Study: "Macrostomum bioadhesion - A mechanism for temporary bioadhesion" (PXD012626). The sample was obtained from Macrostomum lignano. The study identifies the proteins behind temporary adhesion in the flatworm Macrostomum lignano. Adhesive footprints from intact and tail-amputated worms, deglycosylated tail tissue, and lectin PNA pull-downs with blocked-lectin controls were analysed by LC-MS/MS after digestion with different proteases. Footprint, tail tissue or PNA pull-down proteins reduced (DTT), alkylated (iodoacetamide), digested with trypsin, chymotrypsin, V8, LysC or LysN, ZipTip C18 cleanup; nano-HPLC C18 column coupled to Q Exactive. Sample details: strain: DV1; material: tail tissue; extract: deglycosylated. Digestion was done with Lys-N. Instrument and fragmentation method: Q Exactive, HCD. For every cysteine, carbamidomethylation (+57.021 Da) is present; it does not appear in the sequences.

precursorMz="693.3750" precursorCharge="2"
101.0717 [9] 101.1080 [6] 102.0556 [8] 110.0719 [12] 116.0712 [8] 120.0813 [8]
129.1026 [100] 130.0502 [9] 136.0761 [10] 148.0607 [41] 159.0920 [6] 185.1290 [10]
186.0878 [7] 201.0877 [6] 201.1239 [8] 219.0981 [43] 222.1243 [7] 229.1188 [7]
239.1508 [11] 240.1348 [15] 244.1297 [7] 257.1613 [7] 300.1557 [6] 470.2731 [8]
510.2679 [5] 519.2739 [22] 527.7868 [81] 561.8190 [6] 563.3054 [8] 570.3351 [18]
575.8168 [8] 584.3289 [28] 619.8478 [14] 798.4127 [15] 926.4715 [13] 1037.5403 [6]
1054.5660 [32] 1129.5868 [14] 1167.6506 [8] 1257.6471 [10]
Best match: KQLDRINADLAE, almost certain, 99%
Modifications: none; Molecular formula: C58H100N18O21; Precursor mass error: +3.2 ppm; Explained intensity: 66%; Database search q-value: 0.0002; Residues whose order the peaks leave open: L3-A8
Ion assignments:
101.0717	Q immonium
101.1080	a1
102.0556	E immonium
130.0502	y1-H2O
148.0607	y1
185.1290	internal-LA
186.0878	internal-NA
201.0877	y2-H2O
201.1239	internal-LD-CO
219.0981	y2
229.1188	internal-LD
239.1508	b2-H2O
240.1348	b2-NH3
257.1613	b2
300.1557	internal-ADL
470.2731	b8^2
519.2739	b9-NH3^2
527.7868	b9^2
575.8168	b10-NH3^2
584.3289	b10^2
619.8478	b11^2
1037.5403	b9-NH3
1054.5660	b9
1129.5868	y10
1167.6506	b10
1257.6471	y11